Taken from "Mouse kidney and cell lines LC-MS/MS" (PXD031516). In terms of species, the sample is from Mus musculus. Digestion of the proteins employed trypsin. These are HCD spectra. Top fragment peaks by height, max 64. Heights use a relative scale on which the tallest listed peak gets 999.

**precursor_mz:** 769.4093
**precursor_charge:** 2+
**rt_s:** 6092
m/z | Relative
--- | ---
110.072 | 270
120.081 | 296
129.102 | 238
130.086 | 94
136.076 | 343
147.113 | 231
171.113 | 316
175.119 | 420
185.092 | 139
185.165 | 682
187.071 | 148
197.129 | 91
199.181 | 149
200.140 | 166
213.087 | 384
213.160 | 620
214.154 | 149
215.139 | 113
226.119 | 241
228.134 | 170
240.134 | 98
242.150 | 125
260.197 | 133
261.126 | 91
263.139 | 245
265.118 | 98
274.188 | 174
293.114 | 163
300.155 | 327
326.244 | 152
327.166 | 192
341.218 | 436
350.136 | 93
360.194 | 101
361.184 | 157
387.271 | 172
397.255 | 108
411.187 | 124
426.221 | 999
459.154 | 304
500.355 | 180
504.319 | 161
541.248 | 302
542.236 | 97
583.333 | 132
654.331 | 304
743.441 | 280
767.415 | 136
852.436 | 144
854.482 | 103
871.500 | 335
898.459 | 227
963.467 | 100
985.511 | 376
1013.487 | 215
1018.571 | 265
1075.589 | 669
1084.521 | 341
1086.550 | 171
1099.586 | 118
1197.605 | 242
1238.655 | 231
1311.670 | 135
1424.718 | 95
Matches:
#1 LVQLADMLLN(+0.98)HNR, probability 95%
Modifications: deamidation on N10
Elemental formula: C66H112N20O20S
Calculated mass: 1536.8082 Da
Precursor mass error: -2.7 ppm
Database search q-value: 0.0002
Protein's organism: Mus musculus
Precursor neutral mass: 1536.804 Da
Residues the ladder does not order: L1-V2, H11-N12
Labelled peaks: immonium H (110.072), y1+ (175.119), a2+ (185.165), b2+ (213.160), internal LAD (300.155), b3+ (341.218), y3+ (426.221), y4+ (541.248), y5+ (654.331), y6+ (767.415), y7+ (898.459), y8+ (1013.487), y9+ (1084.521), y10+ (1197.605)